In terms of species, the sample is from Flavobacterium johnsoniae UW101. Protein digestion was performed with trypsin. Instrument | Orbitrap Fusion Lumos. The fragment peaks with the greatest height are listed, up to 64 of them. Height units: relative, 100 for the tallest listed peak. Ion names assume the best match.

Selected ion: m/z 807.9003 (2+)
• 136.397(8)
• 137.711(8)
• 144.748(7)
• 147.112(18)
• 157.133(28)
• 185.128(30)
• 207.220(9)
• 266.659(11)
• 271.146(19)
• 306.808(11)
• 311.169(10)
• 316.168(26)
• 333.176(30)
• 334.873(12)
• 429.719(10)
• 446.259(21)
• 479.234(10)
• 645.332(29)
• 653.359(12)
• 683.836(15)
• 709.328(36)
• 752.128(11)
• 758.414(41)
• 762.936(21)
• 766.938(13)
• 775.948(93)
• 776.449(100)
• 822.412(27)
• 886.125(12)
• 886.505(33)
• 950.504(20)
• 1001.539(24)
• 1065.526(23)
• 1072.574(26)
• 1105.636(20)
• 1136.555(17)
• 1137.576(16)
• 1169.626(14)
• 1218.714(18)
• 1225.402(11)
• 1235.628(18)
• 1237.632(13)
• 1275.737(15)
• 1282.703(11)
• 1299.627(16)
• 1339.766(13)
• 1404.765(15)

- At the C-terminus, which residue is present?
  That is arginine (R).

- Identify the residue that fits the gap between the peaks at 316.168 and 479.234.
  The interval measures 163.066 and matches tyrosine (Y), residue mass 163.063.

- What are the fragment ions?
  709.328 -> y6, 822.412 -> y7 +I, 950.504 -> y8 +K, 1065.526 -> y9 +D, 1299.627 -> y11 +YA, 185.128 -> b2 +AI, 316.168 -> b3 +M, 479.234 -> b4 +Y, 645.332 -> y6-CH4SO, 758.414 -> y7-CH4SO, 886.505 -> y8-CH4SO, 1001.539 -> y9-CH4SO, 1072.574 -> y10-CH4SO, 1235.628 -> y11-CH4SO, 157.133 -> a2

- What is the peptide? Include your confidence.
  AIMYADKITASM[Oxidation]QR, 0.99

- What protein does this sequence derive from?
  UvrABC system protein B (uvrB, A5FHX1), residues 548 to 561.

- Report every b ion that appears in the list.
  b2, b3 and b4.